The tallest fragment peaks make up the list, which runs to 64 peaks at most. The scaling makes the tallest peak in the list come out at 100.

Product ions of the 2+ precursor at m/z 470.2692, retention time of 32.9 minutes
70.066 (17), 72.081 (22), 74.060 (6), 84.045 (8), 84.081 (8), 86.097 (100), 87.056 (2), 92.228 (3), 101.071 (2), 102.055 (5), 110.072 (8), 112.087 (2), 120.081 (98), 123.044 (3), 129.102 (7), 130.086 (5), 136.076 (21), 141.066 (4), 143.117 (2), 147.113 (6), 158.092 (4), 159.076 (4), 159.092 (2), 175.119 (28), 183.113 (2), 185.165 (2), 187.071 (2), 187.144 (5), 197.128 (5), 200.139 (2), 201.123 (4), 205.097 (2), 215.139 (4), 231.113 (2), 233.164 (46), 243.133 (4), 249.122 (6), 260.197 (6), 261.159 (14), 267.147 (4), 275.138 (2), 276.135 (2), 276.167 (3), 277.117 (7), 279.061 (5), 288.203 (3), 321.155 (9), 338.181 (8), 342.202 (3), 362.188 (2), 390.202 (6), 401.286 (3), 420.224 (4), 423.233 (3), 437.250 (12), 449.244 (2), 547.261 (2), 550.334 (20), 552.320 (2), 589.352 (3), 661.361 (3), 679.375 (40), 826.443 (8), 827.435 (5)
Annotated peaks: y1+ at 175.119, y2+ at 338.181, y3+ at 437.250, y4+ at 550.334, y5+ at 679.375, y6+ at 826.443, b2+ at 261.159, b3+ at 390.202, y1-NH3+ at 158.092, y2-NH3+ at 321.155, y3-NH3+ at 420.224, y5-H2O+ at 661.361, a2+ at 233.164, int EI-CO at 215.139, int EI at 243.133, int FE-CO at 249.122, int FE at 277.117, int EIV at 342.202, V immonium at 72.081, E-H2O immonium at 84.045, L/I immonium at 86.097, E immonium at 102.055, R-NH3 immonium at 112.087, F immonium at 120.081, Y immonium at 136.076
Peptide candidates:
#1 LFEIVYR (99%)
Modifications: none
Theoretical neutral mass: 938.5226 Da
Mass error: +1.4 ppm
Explained intensity: 76%
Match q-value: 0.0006
Measured neutral mass: 938.524 Da

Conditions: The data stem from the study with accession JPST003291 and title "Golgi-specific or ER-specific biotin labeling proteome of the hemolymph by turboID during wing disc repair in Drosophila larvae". The sample was prepared from Drosophila melanogaster. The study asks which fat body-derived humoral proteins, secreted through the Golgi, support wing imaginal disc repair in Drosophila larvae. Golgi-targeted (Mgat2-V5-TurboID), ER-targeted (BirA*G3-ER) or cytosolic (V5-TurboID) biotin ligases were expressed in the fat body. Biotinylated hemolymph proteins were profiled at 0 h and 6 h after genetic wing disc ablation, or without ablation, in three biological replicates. The proteins had been digested by trypsin. MS/MS on Q Exactive, fragmentation by HCD.